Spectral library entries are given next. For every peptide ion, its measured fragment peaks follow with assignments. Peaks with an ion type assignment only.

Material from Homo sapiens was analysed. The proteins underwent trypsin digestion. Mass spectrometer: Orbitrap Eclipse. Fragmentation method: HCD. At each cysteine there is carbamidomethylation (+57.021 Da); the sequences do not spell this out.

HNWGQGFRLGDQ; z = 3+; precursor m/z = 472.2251
110.071 [0.834] immonium H; 120.081 [0.160] immonium F; 129.065 [0.133] y1-H2O; 130.050 [0.460] y1-NH3;
147.076 [0.297] y1; 186.087 [0.095] int. GQ; 235.082 [0.094] b2-NH3; 245.077 [0.144] y2-NH3;
252.110 [1.000] b2; 262.102 [0.081] y2; 301.129 [0.073] int. NW; 312.137 [0.080] b5 2+;
420.179 [0.107] b3-H2O; 438.191 [0.200] b3; 442.242 [0.114] int. RLGD; 451.728 [0.092] y8-H2O 2+;
478.188 [0.095] b4-NH3; 483.724 [0.102] b8-NH3 2+; 492.236 [0.225] b8 2+; 495.212 [0.498] b4;
588.311 [0.177] y5; 626.289 [0.197] b11-NH3 2+; 634.802 [0.352] b11 2+; 680.293 [0.098] b6;
735.372 [0.128] y6; 774.397 [0.147] y7-H2O; 775.379 [0.257] y7-NH3; 792.403 [0.718] y7
P(correct): 0.99

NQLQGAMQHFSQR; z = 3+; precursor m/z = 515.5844
120.081 [0.161] immonium F; 175.118 [0.114] y1; 226.083 [0.325] b2-NH3; 243.110 [0.509] b2;
337.677 [0.120] y5 2+; 390.211 [0.139] y3; 531.252 [0.522] y9 2+; 537.281 [0.374] y4;
586.276 [0.279] y10-H2O 2+; 586.772 [1.000] y10-NH3 2+; 595.283 [0.146] y10 2+; 651.824 [0.476] y11 2+;
674.338 [0.347] y5; 802.392 [0.190] y6; 933.449 [0.150] y7; 1061.501 [0.303] y9
P(correct): 0.99

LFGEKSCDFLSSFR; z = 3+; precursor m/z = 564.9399
120.080 [0.736] immonium F; 233.165 [0.804] a2; 409.216 [0.179] y3; 496.252 [1.000] y4;
609.338 [0.514] y5; 623.805 [0.174] y10 2+; 708.331 [0.189] y12-NH3 2+; 716.834 [0.801] y12 2+;
756.410 [0.374] y6; 790.369 [0.627] y13 2+; 1031.472 [0.198] y8; 1084.491 [0.180] b9;
1118.495 [0.636] y9
P(correct): 0.99

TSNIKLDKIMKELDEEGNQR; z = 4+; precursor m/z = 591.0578
161.092 [0.220] a2; 175.119 [0.295] y1; 189.087 [0.229] b2; 285.120 [0.687] b3-H2O;
303.130 [0.321] b3; 388.221 [0.287] a4; 398.204 [0.205] b4-H2O; 416.216 [0.278] b4;
474.244 [1.000] y4; 586.557 [0.151] precursor-H2O 4+; 586.809 [0.335] precursor-NH3 4+; 587.061 [0.218] precursor-NH3 4+ isotope;
603.287 [0.452] y5; 674.819 [0.264] y11 2+; 725.054 [0.321] y18 3+; 725.386 [0.492] y18 3+ isotope;
731.356 [0.184] y12 2+; 732.335 [0.378] y6; 754.058 [0.373] y19 3+; 754.395 [0.633] y19 3+ isotope;
772.416 [0.169] b7; 847.363 [0.260] y7; 960.445 [0.162] y8; 973.504 [0.162] y16 2+;
1089.483 [0.182] y9
P(correct): 0.99